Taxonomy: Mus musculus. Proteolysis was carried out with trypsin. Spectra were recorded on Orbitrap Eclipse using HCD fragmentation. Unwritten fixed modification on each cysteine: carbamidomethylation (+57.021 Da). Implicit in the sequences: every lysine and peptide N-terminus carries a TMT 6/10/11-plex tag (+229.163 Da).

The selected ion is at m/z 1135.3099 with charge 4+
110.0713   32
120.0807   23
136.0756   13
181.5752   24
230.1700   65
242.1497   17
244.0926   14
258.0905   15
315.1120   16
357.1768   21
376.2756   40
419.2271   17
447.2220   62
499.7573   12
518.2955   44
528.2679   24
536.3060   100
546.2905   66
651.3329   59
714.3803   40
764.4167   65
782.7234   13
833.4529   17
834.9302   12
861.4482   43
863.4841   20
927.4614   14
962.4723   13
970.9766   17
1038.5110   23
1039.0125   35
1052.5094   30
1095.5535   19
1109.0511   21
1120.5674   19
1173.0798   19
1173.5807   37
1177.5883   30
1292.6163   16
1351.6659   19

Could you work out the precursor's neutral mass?
4537.210 Da, i.e. (m/z − 1.00728) × 4.

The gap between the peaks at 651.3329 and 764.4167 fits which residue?
The observed gap, 113.0838, agrees with the residue mass of leucine or isoleucine (L/I), 113.0841.

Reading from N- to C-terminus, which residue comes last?
Lysine, i.e. K.

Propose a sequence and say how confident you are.
* GCVPAFHGIVERDGESYLQLQDLLDGFDGPCVLDCK, 0.99

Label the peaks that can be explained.
376.2756 y1 +K
536.3060 y2 +C
651.3329 y3 +D
764.4167 y4 +L
863.4841 y5 +V
1120.5674 y7 +PC
1177.5883 y8 +G
1292.6163 y9 +D
447.2220 b2 +GC
546.2905 b3 +V
714.3803 b5 +PA
861.4482 b6 +F
499.7573 b7++ +H
528.2679 b8++ +G
927.4614 b15++
970.9766 b16++ +S
1052.5094 b17++ +Y
1109.0511 b18++ +L
1173.0798 b19++ +Q
962.4723 b16-NH3++
419.2271 a2
518.2955 a3
833.4529 a6
242.1497 int LQ
244.0926 int QD
258.0905 int PC
315.1120 int GPC
357.1768 int LQD
110.0713 immonium H
120.0807 immonium F
136.0756 immonium Y
230.1700 whole tag
1173.5807 b19++ 13C

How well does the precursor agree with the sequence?
The expected m/z is 1135.3103, making the error -0.4 ppm.

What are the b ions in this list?
b2, b3, b5, b6, b7, b8, b15, b16, b17, b18 and b19.

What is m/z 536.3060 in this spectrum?
m/z 536.3060 represents y2, namely the last 2 residues (CK), charge 1+.

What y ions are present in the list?
y1, y2, y3, y4, y5, y7, y8 and y9.